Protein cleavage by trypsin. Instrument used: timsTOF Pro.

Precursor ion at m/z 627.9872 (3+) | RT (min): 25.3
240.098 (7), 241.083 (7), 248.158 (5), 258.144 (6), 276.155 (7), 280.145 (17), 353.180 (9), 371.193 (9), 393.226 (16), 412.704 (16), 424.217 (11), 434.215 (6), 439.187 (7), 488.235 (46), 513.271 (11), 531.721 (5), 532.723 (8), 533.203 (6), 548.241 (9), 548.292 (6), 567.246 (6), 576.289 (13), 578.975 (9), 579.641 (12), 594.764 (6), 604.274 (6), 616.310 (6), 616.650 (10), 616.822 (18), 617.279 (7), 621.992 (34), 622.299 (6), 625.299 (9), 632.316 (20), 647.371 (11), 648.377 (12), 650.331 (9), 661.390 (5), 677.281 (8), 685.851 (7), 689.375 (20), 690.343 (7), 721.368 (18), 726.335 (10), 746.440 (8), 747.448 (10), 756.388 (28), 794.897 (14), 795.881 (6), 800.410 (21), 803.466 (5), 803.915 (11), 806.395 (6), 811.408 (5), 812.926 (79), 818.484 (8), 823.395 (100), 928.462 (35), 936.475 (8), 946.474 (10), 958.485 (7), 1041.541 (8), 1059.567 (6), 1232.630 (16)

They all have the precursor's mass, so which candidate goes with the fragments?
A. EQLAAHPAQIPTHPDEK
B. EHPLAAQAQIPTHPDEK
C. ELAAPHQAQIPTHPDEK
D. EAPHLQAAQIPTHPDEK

Choice A, EQLAAHPAQIPTHPDEK.

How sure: very strong
What each peak is: 823.40: y7 | 812.93: y15^2+ | 488.24: y4 | 928.46: b9-18 | 621.99: parent-18^3+ | 756.39: y14^2+ | 800.41: b8-18 | 632.32: b6-18 | 616.82: y11^2+ | 393.23: int(LAAH) | 1232.63: y11 | 794.90: b15-18^2+ | 513.27: b5 | 803.92: b15^2+ | 424.22: b4-18 | 726.34: y6 | 946.47: b9 | 371.19: b3 | 625.30: y5 | 353.18: b3-18 | 650.33: b6 | 1041.54: b10-18 | 936.48: y8 | 241.08: b2-17 | 276.16: y2 | 240.10: b2-18 | 1059.57: b10 | 622.30: parent-17^3+ | 434.22: int(HPAQ) | 258.14: y2-18